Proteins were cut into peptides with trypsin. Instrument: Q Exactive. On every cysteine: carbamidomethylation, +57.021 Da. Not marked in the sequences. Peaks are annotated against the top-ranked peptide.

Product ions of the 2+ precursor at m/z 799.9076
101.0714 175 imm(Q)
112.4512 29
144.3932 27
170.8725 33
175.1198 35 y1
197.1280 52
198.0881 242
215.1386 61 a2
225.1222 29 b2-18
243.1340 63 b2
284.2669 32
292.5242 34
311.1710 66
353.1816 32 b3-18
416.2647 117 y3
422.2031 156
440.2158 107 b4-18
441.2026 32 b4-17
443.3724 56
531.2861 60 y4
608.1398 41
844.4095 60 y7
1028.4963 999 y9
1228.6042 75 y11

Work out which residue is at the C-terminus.
Arginine, symbol R.

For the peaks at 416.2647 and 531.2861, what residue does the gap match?
The separation is 115.0214, consistent with aspartate (D) at residue mass 115.0269.

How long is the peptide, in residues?
Residue count: 14.

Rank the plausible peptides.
{"ELQSIPSPTDDQIR": 0.99}

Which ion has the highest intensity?
m/z 1028.4963: y9, the last 9 residues (PSPTDDQIR), charge 1+.

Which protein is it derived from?
PpiC domain-containing protein (HMPREF9195_00652, A0AA87NS34, Treponema medium), residues 162 to 175.